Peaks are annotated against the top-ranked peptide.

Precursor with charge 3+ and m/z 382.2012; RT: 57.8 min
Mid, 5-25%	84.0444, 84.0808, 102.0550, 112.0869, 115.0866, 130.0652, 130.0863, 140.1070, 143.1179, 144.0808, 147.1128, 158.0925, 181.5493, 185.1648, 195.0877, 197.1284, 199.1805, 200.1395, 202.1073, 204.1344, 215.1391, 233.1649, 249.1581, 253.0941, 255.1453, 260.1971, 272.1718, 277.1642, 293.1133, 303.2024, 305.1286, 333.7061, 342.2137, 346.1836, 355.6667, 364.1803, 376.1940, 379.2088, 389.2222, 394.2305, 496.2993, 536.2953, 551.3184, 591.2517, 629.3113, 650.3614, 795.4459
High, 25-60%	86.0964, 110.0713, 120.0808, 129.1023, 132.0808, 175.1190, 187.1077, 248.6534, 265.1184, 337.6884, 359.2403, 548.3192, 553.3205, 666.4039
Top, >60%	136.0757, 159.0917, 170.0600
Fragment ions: 175.1190 (y1+ +R) | 359.2403 (y2+ +K[Propionyl]) | 496.2993 (y3+ +H) | 248.6534 (y3++) | 553.3205 (y4+ +G) | 277.1642 (y4++) | 666.4039 (y5+ +L) | 333.7061 (y5++) | 795.4459 (y6+ +E) | 158.0925 (y1-NH3+) | 342.2137 (y2-NH3+) | 536.2953 (y4-NH3+) | 389.2222 (y6-H2O++) | 376.1940 (prec-H2O+++) | 195.0877 (internal-GH) | 265.1184 (internal-YE-CO) | 293.1133 (internal-YE) | 379.2088 (internal-GHK[Propionyl]) | 84.0444 (imm(E-H2O)) | 86.0964 (imm(L/I)) | 102.0550 (imm(E)) | 110.0713 (imm(H)) | 112.0869 (imm(R-NH3)) | 136.0757 (imm(Y)) | 159.0917 (imm(W))
Leading candidate: WYELGHK[Propionyl]R
Reliability: good
Modified residues: propionylation on K7
Molecular formula: C54H77N15O13
Monoisotopic mass: 1143.5825 Da
Precursor mass error: -0.7 ppm
Bonds covered: 6 of 7
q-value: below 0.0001
Protein: Aspartyl/asparaginyl beta-hydroxylase (ASPH, Q12797)
Neutral mass: 1143.582 Da
Order not shown by the fragments: W1-Y2

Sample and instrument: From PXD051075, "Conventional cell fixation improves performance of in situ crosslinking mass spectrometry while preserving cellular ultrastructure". Species in the dataset: Escherichia coli and Homo sapiens. Conditions of this sample: strain: A549; material: cells; treatment: no fixation; dose: 1 mM labeling reagent; time: 30 min labeling; medium: Ham's F-12K with 10% FBS. The protein sample was treated with trypsin for digestion. Acquisition: HCD on Orbitrap Eclipse.